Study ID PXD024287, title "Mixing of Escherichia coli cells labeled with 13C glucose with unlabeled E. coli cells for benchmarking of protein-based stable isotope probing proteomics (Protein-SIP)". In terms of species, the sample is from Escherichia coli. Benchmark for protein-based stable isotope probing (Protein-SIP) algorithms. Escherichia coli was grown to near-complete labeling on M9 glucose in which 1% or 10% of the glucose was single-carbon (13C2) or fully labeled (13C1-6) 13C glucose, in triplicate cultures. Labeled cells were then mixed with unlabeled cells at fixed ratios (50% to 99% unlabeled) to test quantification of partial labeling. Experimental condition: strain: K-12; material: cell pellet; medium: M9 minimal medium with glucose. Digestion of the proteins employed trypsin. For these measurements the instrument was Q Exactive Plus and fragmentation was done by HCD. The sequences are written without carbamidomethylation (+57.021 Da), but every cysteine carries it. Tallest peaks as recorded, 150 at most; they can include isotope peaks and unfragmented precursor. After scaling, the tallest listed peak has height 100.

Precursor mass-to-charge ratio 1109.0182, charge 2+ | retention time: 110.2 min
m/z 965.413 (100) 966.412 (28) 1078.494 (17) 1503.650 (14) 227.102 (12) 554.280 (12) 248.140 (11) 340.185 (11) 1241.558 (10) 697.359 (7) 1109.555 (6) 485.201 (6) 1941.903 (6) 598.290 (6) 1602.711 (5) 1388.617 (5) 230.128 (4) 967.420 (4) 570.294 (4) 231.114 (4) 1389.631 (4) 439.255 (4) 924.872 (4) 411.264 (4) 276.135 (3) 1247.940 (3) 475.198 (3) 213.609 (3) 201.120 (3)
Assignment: QFPEIVDFYLPPEGCSYR
Match probability: 90%
Modified residues: only the fixed ones; Calculated monoisotopic mass: 2216.0248 Da; Explained intensity: 87%; Backbone bonds with an ion: 7 of 17; Protein's organism: Escherichia coli; Precursor neutral mass: 2216.022 Da; Residues the ladder does not order: Q1-F2, P3-I5, P11-R18
Peaks accounted for:
ion	m/z
int. PE	227.102
a2	248.140
b2	276.135
int. PEI	340.185
int. PEIV	439.255
b4-NH3	485.201
int. PEIVD	554.280
b5-NH3	598.290
b6-NH3	697.359
y8	965.413
y8 M+1	966.412
y8 M+2	967.420
y9	1078.494
y10	1241.558
y11	1388.617
y11 M+1	1389.631
y12	1503.650
y13	1602.711
y16	1941.903